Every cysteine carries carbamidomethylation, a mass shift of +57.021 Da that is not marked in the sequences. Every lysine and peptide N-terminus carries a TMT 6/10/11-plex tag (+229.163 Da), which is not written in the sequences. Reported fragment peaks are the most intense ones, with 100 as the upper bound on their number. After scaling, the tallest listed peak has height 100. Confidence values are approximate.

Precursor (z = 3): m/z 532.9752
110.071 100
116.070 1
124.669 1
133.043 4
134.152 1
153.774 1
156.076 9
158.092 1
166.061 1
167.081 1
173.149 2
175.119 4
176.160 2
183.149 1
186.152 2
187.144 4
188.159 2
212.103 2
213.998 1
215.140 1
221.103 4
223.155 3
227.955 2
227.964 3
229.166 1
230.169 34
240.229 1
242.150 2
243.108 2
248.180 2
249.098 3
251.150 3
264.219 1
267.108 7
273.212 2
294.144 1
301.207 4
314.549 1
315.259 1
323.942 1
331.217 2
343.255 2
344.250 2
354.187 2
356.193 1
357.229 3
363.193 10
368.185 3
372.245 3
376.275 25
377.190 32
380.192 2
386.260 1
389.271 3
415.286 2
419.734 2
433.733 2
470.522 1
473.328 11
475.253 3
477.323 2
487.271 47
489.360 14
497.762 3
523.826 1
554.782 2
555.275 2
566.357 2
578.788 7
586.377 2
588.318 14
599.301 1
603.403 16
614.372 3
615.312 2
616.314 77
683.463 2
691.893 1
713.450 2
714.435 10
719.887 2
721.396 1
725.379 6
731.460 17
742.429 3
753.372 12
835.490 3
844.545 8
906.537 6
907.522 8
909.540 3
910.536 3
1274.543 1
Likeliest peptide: AADEHLQNLK
Estimated probability: 0.99
Other contenders: nothing close
PTMs: only the fixed ones | Formula: C64[13C]8H119N17[15N]2O21 | Calculated mass: 1595.9037 Da | Precursor mass error: +0.0 ppm | Backbone bonds with an ion: 9 of 9 | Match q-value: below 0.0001 | Protein's organism: Drosophila melanogaster
Assignments:
ion	m/z
H immonium	110.071
int(HL-CO)	223.155
intact tag	230.169
int(LQ)	242.150
int(QN)	243.108
int(EH-H2O)	249.098
int(HL)	251.150
int(EH)	267.108
a1	273.212
b1	301.207
a2	344.250
int(LQN)	356.193
b5-H2O 2+	368.185
b2	372.245
y1	376.275
b5 2+	377.190
int(EHL)	380.192
b6 2+	433.733
b3	487.271
y2	489.360
b7 2+	497.762
b8 2+	554.782
y3-NH3	586.377
a4	588.318
y3	603.403
b4	616.314
y4-H2O	713.450
y4-NH3	714.435
a5	725.379
y4	731.460
b5	753.372
y5	844.545

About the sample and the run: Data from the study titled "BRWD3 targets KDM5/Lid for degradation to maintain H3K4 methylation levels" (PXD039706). Biological source: Drosophila melanogaster. Recorded for this sample: material: embryos; time: 18-24 h after egg laying; extract: anti-HA immunoprecipitation; mixed conditions: BRWD3-HA IP and Oregon-R control IP, 3 replicates each. The digest was prepared with trypsin. Acquired on Orbitrap Fusion with HCD.